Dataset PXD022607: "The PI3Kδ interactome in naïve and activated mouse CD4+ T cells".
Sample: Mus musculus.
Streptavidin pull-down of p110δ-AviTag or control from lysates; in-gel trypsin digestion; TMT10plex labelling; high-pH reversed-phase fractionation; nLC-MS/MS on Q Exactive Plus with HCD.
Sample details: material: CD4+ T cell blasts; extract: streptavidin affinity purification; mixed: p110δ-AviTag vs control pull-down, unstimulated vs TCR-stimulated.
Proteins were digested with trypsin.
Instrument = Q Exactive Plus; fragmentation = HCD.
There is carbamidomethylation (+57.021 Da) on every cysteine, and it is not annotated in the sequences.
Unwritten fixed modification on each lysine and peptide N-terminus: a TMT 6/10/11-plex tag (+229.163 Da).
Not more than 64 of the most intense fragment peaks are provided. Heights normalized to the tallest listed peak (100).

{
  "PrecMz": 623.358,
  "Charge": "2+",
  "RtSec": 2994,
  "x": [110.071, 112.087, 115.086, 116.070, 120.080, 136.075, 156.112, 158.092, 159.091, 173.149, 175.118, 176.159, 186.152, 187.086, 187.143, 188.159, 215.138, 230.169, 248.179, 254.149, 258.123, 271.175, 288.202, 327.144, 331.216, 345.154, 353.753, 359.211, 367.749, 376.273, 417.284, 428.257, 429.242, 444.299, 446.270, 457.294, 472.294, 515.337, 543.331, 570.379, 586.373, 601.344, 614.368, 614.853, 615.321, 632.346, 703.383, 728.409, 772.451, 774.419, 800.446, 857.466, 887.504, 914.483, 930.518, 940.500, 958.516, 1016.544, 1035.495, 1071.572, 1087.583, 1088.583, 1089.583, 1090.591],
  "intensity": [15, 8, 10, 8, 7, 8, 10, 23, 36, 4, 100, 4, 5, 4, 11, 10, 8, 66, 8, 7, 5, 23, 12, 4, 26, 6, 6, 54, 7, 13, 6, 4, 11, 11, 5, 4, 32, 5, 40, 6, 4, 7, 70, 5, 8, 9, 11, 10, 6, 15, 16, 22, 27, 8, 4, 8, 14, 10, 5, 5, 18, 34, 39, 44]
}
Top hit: ELAAWGTLR
How sure: firm, 99%
Also possible: none in contention
Modifications: only the fixed ones; Calculated mass: 1244.7080 Da; Share of listed intensity explained: 68%; Bond coverage: 8 of 8; Organism: Mus musculus
Peak labels: 112.087 -> immonium R-NH3, 158.092 -> y1-NH3, 159.091 -> immonium W, 175.118 -> y1, 187.143 -> int. TL-CO, 215.138 -> int. TL, 230.169 -> tag ion, 258.123 -> int. AW, 271.175 -> y2-NH3, 288.202 -> y2, 327.144 -> int. WGT-H2O, 331.216 -> a1, 345.154 -> int. WGT, 359.211 -> b1, 428.257 -> y4-H2O, 429.242 -> y4-NH3, 444.299 -> a2, 446.270 -> y4, 472.294 -> b2, 515.337 -> a3, 543.331 -> b3, 586.373 -> a4, 614.368 -> b4, 615.321 -> y5-NH3, 632.346 -> y5, 703.383 -> y6, 772.451 -> a5, 774.419 -> y7, 800.446 -> b5, 857.466 -> b6, 887.504 -> y8, 930.518 -> a7, 940.500 -> b7-H2O, 958.516 -> b7